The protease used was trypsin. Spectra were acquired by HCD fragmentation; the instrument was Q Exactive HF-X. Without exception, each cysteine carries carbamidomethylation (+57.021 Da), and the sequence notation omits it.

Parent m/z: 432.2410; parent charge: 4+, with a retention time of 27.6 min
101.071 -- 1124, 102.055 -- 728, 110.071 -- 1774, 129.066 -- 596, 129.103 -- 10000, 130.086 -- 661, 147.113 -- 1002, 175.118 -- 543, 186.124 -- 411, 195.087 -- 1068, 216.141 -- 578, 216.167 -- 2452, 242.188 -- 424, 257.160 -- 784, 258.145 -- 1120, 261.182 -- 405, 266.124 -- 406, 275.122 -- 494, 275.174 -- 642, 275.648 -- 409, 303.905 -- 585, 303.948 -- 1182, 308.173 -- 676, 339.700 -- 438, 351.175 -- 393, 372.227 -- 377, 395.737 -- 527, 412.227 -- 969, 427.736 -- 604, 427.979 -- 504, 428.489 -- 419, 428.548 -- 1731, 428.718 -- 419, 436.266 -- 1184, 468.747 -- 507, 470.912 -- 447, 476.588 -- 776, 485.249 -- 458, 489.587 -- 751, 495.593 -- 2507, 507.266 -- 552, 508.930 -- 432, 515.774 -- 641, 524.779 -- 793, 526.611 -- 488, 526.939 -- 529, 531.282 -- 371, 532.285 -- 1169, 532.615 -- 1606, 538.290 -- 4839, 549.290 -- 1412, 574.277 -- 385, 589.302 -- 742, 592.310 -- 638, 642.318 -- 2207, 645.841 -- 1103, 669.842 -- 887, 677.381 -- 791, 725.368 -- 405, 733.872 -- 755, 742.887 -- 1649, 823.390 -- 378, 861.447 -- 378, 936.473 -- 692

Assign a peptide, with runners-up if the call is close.
IKGHLEEEIKHHQK
Conf.: almost certain, 99%
Other candidates: n/a

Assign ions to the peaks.
129.103 y1-18, 538.290 y13^3+, 495.593 y12^3+, 110.071 imm H, 742.887 y12^2+, 549.290 y4, 436.266 b4, 101.071 imm Q, 258.145 y2-17, 645.841 y10^2+, 195.087 internal GH, 147.113 y1, 412.227 y3, 524.779 y8^2+, 677.381 y5, 257.160 y2-18, 476.588 y11^3+, 733.872 y12-18^2+, 589.302 y9^2+, 102.055 imm E, 936.473 b8, 308.173 internal GHL, 130.086 y1-17, 275.174 y2, 515.774 y8-18^2+, 427.736 precursor-18^4+, 395.737 y6^2+, 468.747 b8^2+, 427.979 precursor-17^4+, 339.700 b6^2+, 242.188 b2, 186.124 internal KG, 266.124 internal HQ, 531.282 y4-18